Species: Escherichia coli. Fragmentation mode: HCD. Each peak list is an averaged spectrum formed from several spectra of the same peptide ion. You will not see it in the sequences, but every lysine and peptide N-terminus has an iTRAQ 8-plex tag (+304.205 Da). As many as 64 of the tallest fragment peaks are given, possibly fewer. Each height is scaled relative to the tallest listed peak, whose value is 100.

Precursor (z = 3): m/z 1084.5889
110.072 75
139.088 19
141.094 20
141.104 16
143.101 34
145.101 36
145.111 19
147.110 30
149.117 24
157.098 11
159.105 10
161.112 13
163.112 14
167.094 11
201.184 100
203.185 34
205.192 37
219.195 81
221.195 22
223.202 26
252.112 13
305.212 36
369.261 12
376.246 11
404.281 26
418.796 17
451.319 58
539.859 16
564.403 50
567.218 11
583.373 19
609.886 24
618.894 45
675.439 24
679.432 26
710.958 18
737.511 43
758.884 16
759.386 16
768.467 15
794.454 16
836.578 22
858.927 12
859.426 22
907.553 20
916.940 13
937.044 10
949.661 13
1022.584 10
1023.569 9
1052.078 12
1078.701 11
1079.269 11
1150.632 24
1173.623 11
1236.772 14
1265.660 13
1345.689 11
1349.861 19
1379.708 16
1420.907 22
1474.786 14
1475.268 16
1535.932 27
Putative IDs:
#1 KVLESAIAN[Deamidated]AEHNDGADIDDLK (prob. 0.99)
Elemental formula: C119[13C]21H231N36[15N]3O48
Theoretical neutral mass: 3250.7449 Da
Share of listed intensity explained: 53%
Bonds covered: 19 of 21
Order taken from the database: A10-E11, G15-A16
Ions assigned:
* 110.07 = Imm-H
* 252.11 = HN internal
* 305.21 = cleaved tag
* 369.26 = b1++
* 418.80 = b2++
* 451.32 = y1
* 539.86 = b4++
* 564.40 = y2
* 583.37 = b5++
* 609.89 = b6-H2O++
* 618.89 = b6++
* 675.44 = b7++
* 679.43 = y3
* 710.96 = b8++
* 737.51 = b1
* 758.88 = y11++
* 759.39 = y11++ isotope
* 768.47 = b9++
* 794.45 = y4
* 836.58 = b2
* 858.93 = y13++
* 859.43 = y13++ isotope
* 907.55 = y5
* 937.04 = b12++
* 949.66 = b3
* 1022.58 = y6
* 1078.70 = b4
* 1150.63 = y8
* 1236.77 = b6
* 1265.66 = y9
* 1349.86 = b7
* 1379.71 = y10
* 1420.91 = b8
* 1535.93 = b9